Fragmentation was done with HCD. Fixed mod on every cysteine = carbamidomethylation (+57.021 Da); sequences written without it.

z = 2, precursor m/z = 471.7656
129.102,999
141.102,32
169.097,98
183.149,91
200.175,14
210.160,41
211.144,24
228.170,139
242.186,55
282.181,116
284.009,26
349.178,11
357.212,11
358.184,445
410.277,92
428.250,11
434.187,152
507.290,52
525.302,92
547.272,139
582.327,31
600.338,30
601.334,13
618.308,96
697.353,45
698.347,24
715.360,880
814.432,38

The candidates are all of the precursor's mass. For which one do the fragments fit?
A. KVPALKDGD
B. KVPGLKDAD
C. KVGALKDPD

Result: A, KVPALKDGD.

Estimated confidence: 99%
Peak annotations: 141.102 int(PA-CO), 169.097 int(PA), 200.175 a(2), 210.160 b(2)-H2O, 211.144 b(2)-NH3, 228.170 b(2), 242.186 int(LK), 282.181 int(PAL), 349.178 y(7)-H2O 2+, 357.212 int(LKD), 358.184 y(7) 2+, 410.277 int(PALK), 428.250 int(ALKD), 434.187 y(4), 525.302 int(PALKD), 547.272 y(5), 582.327 int(PALKDG), 618.308 y(6), 697.353 y(7)-H2O, 715.360 y(7), 814.432 y(8)